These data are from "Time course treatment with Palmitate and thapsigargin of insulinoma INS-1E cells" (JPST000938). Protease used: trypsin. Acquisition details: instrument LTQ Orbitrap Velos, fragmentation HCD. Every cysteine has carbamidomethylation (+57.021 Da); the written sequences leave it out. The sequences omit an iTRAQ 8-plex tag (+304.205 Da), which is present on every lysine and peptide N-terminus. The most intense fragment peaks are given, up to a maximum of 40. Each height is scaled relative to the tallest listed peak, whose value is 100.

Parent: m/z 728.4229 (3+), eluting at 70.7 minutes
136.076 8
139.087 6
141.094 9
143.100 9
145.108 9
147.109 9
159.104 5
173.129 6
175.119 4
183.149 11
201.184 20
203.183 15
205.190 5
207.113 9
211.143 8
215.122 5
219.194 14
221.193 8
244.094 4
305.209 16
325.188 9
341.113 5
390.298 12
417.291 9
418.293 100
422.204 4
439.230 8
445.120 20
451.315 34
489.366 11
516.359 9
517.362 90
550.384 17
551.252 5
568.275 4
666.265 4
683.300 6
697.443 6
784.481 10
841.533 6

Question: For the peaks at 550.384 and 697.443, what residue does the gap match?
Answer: The residue matching the gap of 147.059 is phenylalanine (F), residue mass 147.068.

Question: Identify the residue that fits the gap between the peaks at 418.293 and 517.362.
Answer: A residue mass of 99.068, that of valine (V), matches the observed gap of 99.069.

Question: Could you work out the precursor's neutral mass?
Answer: 2182.247 Da, where the mass equals 3 times (m/z − 1.00728).

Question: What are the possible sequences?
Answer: IVPLNNEDSLSFVK (prob. 99%)

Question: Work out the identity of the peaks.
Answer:
418.293 → b1
517.362 → b2
451.315 → y1
550.384 → y2
305.209 → intact tag
390.298 → a1
489.366 → a2
183.149 → internal PL-CO
784.481 → y4
325.188 → internal PLN
211.143 → internal PL
439.230 → internal PLNN
683.300 → internal PLNNED
841.533 → b5
697.443 → y3
568.275 → internal PLNNE
244.094 → internal NE

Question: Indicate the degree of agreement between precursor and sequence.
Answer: Theory gives m/z 728.4226; the error is then +0.4 ppm.

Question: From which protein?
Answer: Dynein axonemal assembly factor 9 (Dnaaf9, A0ABK0LQG3, Rattus norvegicus), residues 438 to 451.

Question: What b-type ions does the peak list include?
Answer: b1, b2 and b5.

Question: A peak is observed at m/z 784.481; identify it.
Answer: Ion: y4. m/z: 784.481. Corresponds to the last 4 residues (SFVK), charge 1+.